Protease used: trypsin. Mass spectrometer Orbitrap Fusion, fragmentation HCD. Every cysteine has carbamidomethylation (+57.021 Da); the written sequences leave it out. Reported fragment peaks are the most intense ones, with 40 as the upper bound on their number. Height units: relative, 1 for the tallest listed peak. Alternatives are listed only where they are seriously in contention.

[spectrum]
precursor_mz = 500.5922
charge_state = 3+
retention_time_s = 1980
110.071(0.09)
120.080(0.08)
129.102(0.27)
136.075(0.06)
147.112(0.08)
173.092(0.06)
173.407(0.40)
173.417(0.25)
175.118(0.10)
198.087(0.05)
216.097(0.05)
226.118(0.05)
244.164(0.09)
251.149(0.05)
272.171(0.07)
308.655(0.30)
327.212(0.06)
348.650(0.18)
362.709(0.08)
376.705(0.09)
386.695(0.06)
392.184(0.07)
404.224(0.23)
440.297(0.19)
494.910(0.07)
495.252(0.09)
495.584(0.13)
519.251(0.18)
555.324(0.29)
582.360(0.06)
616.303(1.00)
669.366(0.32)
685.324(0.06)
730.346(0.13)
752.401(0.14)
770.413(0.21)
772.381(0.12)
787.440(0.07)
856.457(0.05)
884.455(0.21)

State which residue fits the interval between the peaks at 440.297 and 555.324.
Spacing 115.027 -> aspartate (D), residue mass 115.027.

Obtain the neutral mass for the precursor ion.
It comes to 1498.755 Da, via (m/z − 1.00728) × 3.

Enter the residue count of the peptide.
14 amino acid residues.

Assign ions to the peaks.
y1 (175.118), y4 (404.224), y5 (519.251), y6 (616.303), y6^2+ (308.655), y7 (730.346), b3 (327.212), b4 (440.297), b5 (555.324), b6 (669.366), b7 (770.413), b8 (884.455), b2-17^2+ (120.080), b7-18 (752.401), b7-18^2+ (376.705), a8 (856.457), prec-17^3+ (494.910), NT-18 internal (198.087), NT internal (216.097)

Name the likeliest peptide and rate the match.
  RVAIDNTNPDAASR, 99%

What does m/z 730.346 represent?
Peak m/z 730.346 -> y7: the last 7 residues (NPDAASR), charge 1+.

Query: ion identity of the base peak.
You are looking at y6 at m/z 616.303, which corresponds to the last 6 residues (PDAASR), charge 1+.

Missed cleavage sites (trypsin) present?
1; cleavage was missed after R1.

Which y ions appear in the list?
y1, y4, y5, y6 and y7.